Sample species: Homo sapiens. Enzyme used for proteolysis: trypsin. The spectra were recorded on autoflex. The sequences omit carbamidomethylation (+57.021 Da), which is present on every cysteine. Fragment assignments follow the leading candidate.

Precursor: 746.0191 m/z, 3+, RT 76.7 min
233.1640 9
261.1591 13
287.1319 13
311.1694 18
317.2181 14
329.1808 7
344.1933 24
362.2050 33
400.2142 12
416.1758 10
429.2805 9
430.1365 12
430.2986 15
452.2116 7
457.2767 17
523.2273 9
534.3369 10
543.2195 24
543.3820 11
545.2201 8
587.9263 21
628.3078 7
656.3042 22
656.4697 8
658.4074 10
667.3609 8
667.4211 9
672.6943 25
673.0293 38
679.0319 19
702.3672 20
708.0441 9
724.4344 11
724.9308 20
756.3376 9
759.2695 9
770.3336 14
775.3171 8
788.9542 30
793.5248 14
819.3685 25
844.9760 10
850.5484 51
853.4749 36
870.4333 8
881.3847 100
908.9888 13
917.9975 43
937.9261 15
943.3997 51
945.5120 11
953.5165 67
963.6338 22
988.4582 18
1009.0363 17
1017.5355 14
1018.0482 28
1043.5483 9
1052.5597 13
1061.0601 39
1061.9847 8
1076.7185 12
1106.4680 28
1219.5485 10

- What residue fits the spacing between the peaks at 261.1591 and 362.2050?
  Here the gap is 101.0459, a match for threonine (T) with its residue mass of 101.0477.

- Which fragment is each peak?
  523.2273 (y_4), 775.3171 (y_6), 943.3997 (y_8), 1106.4680 (y_9), 1219.5485 (y_10), 881.3847 (y_15(2+)), 937.9261 (y_16(2+)), 988.4582 (y_17(2+)), 1061.9847 (y_18(2+)), 261.1591 (b_2), 362.2050 (b_3), 344.1933 (b_3-18), 457.2767 (b_4-18), 233.1640 (a_2), 430.1365 (internal PGDC), 543.2195 (internal PGDCL), 656.3042 (internal PGDCLI)

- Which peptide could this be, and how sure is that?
  IFTLPGDCLIYPAHDYHGF (prob. 0.99)

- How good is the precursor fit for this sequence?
  Theory gives m/z 746.0226; the error is then -4.7 ppm.

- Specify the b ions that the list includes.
  b2 and b3.

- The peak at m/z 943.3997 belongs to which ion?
  The identity of the m/z 943.3997 peak is y_8: the last 8 residues (PAHDYHGF), charge 1+.